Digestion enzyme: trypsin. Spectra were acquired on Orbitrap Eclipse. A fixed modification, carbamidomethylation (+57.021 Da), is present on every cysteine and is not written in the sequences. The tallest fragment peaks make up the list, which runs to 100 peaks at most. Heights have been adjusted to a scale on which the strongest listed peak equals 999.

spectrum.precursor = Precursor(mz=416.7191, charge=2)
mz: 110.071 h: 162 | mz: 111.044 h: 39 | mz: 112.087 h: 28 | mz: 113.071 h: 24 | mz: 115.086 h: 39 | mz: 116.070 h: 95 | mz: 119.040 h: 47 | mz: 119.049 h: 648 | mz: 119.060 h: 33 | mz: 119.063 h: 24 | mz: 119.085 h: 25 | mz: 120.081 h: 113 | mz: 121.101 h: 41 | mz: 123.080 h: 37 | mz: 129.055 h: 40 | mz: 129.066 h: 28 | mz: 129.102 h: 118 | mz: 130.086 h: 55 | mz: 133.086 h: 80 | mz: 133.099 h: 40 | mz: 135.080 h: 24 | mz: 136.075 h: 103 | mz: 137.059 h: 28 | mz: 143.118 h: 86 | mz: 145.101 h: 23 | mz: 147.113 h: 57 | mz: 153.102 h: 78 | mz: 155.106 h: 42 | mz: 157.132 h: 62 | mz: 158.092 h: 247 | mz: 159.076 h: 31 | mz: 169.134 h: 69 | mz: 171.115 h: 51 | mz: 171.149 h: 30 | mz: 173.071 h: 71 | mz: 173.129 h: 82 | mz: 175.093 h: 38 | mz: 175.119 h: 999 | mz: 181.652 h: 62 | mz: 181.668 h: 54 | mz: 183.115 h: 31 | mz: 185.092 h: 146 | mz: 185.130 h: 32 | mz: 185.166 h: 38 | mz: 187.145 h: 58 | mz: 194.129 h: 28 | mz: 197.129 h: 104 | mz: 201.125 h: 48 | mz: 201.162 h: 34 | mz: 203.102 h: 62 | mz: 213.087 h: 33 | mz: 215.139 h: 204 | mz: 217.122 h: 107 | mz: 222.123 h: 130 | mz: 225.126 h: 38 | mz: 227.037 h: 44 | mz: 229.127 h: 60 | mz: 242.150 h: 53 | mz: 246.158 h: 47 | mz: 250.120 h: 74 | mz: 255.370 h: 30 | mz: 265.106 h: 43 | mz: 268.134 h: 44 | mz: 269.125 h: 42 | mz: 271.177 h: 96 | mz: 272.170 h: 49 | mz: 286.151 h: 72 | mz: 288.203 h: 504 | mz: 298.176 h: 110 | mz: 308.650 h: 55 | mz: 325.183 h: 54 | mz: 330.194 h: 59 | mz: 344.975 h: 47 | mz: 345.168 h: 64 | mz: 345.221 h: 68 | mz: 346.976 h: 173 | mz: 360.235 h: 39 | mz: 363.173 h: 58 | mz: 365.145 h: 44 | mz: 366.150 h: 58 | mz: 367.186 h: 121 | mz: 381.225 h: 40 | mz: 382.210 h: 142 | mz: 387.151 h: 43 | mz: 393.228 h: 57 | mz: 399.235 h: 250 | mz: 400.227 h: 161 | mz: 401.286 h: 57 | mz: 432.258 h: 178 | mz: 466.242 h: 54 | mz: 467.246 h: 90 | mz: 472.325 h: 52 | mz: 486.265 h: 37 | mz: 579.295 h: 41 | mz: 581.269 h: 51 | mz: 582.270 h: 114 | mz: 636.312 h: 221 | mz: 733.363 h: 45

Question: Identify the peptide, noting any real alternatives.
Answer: VPGADAFR
Match confidence: very high, 98%
Other candidates: none

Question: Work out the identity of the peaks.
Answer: y1 = 175.119; y1-NH3 = 158.092; y6 = 636.312; y7++ = 367.186; F immonium = 120.081; b2 = 197.129; a2 = 169.134; y3 = 393.228; b4 = 325.183; y7 = 733.363; y5 = 579.295; R-NH3 immonium = 112.087

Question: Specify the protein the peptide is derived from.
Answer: DNA-3-methyladenine glycosylase II (Rv0142, P96819), residues 134 to 141.

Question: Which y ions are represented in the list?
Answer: y1, y3, y5, y6 and y7.

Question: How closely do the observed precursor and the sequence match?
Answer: The error is -0.3 ppm, given a calculated m/z of 416.7192.